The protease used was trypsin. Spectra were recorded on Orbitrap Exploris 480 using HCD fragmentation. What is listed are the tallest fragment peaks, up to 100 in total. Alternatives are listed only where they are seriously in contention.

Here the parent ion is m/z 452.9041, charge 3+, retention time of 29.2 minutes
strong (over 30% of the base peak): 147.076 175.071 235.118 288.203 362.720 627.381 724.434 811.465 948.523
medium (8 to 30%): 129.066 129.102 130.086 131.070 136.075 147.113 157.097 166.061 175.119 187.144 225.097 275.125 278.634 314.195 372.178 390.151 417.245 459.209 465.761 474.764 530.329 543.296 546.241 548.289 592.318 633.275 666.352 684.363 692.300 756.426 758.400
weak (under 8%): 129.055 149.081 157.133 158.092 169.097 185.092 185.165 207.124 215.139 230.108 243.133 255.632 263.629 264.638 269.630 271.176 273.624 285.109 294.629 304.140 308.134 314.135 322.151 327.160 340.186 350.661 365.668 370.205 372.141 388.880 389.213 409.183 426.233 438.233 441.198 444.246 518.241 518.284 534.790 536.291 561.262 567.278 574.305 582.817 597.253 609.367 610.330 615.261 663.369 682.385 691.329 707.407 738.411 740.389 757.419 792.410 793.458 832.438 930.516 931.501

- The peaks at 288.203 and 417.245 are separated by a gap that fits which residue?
  The distance between the peaks is 129.042, which fits the residue mass of glutamate (E), 129.043.

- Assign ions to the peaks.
  175.119 is y1 +R, 288.203 is y2 +L, 417.245 is y3 +E, 530.329 is y4 +L, 627.381 is y5 +P, 314.195 is y5 2+, 724.434 is y6 +P, 362.720 is y6 2+, 811.465 is y7 +S, 948.523 is y8 +H, 474.764 is y8 2+, 543.296 is y9 2+ +H, 175.071 is b2 +SS, 409.183 is b4 +PH, 546.241 is b5 +H, 273.624 is b5 2+, 633.275 is b6 +S, 365.668 is b7 2+ +P, 158.092 is y1-NH3, 271.176 is y2-NH3, 609.367 is y5-H2O, 707.407 is y6-NH3, 793.458 is y7-H2O, 930.516 is y8-H2O, 931.501 is y8-NH3, 465.761 is y8-H2O 2+, 582.817 is y10-H2O 2+, 615.261 is b6-H2O, 308.134 is b6-H2O 2+, 147.076 is a2, 157.097 is int. SP-CO, 185.092 is int. SP, 207.124 is int. PH-CO, 215.139 is int. LE-CO, 225.097 is int. HS, 235.118 is int. PH, 243.133 is int. LE, 275.125 is int. HH, 304.140 is int. SPH-H2O, 322.151 is int. SPH, 340.186 is int. PLE, 372.178 is int. PHH, 459.209 is int. SPHH

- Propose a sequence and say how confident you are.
    SSPHHSPPLELR: 99%

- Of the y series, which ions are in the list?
  y1, y2, y3, y4, y5, y6, y7, y8 and y9.

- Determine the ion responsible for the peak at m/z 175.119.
  m/z 175.119 is labelled y1, which refers to the last residue (R), charge 1+.

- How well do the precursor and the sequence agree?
  Computed m/z 452.9055, giving -3.0 ppm error.

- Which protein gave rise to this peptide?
  CASP-like protein (Mp_1g09310, A0AAF6AN83), residues 40 to 51.